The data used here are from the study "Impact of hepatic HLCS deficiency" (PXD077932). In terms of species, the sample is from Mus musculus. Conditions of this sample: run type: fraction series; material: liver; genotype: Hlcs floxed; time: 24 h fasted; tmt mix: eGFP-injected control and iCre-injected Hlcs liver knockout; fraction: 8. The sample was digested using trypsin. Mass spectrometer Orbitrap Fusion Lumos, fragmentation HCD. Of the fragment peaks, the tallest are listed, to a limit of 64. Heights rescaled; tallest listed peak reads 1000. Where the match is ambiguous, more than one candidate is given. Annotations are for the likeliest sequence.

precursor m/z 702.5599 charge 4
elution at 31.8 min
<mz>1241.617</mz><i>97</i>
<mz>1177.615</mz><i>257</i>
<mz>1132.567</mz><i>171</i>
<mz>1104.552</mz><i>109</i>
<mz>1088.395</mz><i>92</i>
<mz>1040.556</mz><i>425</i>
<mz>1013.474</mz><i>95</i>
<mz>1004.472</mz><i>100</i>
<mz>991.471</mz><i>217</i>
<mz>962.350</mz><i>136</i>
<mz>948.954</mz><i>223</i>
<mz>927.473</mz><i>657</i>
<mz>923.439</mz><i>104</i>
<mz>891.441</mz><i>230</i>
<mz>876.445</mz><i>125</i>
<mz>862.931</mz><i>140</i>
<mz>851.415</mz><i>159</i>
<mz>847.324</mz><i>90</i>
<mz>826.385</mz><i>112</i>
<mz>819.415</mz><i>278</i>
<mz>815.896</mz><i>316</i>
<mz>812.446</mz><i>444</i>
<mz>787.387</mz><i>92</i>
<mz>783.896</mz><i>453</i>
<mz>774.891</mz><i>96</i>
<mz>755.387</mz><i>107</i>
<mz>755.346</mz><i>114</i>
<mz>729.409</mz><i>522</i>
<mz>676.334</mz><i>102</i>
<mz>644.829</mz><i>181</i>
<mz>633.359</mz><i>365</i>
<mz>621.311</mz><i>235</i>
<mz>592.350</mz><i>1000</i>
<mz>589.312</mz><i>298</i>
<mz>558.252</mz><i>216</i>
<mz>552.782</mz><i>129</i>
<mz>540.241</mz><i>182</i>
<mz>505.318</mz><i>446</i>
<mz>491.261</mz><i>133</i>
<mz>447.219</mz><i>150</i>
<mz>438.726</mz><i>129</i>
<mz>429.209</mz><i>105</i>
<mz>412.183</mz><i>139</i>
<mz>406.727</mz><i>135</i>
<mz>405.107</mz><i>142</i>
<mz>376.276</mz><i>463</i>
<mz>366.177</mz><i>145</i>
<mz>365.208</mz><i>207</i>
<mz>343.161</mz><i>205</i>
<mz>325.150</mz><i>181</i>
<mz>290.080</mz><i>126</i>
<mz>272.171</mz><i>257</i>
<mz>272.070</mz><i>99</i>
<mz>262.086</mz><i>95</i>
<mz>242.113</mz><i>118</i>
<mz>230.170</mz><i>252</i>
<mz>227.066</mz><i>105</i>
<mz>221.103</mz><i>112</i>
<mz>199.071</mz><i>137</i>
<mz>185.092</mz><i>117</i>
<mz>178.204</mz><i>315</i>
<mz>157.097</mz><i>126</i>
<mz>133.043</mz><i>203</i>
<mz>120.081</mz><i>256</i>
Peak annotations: 376.276 y1; 505.318 y2; 592.350 y3; 729.409 y4; 365.208 y4^2; 876.445 y5; 438.726 y5^2; 991.471 y6; 1104.552 y7; 552.782 y7^2; 1241.617 y8; 621.311 y8^2; 787.387 y11^2; 815.896 y12^2; 851.415 y13^2; 923.439 y15^2; 185.092 b2; 242.113 b3; 343.161 b4; 558.252 b6; 847.324 b8; 962.350 b9; 812.446 y5-CH4SO; 406.727 y5-CH4SO^2; 927.473 y6-CH4SO; 1040.556 y7-CH4SO; 1177.615 y8-CH4SO; 589.312 y8-CH4SO^2; 676.334 y9-H2O^2; 755.387 y11-CH4SO^2; 783.896 y12-CH4SO^2; 819.415 y13-CH4SO^2; 891.441 y15-CH4SO^2; 325.150 b4-H2O; 412.183 b5-H2O; 540.241 b6-H2O; 1088.395 b11-H2O; 157.097 a2; 262.086 int(C[Carbamidomethyl]E-CO); 272.070 int(C[Carbamidomethyl]E-H2O); 290.080 int(C[Carbamidomethyl]E); 366.177 int(HLD); 405.107 int(C[Carbamidomethyl]ED); 120.081 Imm-F; 133.043 Imm-C(cam); 230.170 cleaved tag
Top candidate: PSGTSQC[Carbamidomethyl]EDGSAGGFQHLDM[Oxidation]HSEK[TMT6plex]
Assignment confidence: secure
Modified residues: carbamidomethylation on C7, oxidation on M20 and a TMT 6/10/11-plex tag on K24
Molecular formula: C111[13C]4H176N33[15N]O44S2
Calculated monoisotopic mass: 2806.2126 Da
Matched intensity: 79%
Bonds covered: 17 of 23
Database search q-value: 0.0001
Protein match: Cystathionine beta-synthase (Cbs, Q91WT9)
Species: Mus musculus
Measured neutral mass: 2806.210 Da
Order not fixed by the main ion series: P1-S2, S5-Q6, C7-E8, G10-S11, G14-Q16